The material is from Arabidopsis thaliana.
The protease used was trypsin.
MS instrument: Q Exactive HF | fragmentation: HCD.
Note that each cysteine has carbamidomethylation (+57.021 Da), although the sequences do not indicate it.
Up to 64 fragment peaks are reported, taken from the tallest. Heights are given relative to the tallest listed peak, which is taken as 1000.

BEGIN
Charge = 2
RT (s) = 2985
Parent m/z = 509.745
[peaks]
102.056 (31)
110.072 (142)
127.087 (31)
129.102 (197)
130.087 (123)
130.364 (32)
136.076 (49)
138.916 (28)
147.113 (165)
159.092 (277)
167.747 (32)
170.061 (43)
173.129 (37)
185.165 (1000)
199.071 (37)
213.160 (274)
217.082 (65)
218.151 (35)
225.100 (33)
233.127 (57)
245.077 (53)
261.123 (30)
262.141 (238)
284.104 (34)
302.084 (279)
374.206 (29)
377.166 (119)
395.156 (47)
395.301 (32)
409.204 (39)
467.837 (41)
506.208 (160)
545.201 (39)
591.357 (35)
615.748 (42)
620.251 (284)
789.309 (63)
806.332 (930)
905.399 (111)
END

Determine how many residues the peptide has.
Peptide length = 8 residues.

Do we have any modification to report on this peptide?
No, none to report.

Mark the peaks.
y1 +K (147.113) | y2 +D (262.141) | y3 +D (377.166) | y4 +E (506.208) | y5 +N (620.251) | y6 +W (806.332) | y7 +V (905.399) | b2 +LV (213.160) | y1-18 (129.102) | y1-17 (130.087) | y6-17 (789.309) | y6-17^2 (395.156) | a2 (185.165) | int ED-28 (217.082) | int ED (245.077) | int WNED (545.201) | imm(E) (102.056) | imm(W) (159.092)

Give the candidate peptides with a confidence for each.
LVWNEDDK [confident, 99%]

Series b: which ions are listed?
b2.

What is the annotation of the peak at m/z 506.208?
The m/z 506.208 peak is y4, meaning the last 4 residues (EDDK), charge 1+.

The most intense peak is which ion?
m/z 185.165: a2, the first 2 residues (LV), charge 1+, minus CO.

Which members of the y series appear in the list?
y1, y2, y3, y4, y5, y6 and y7.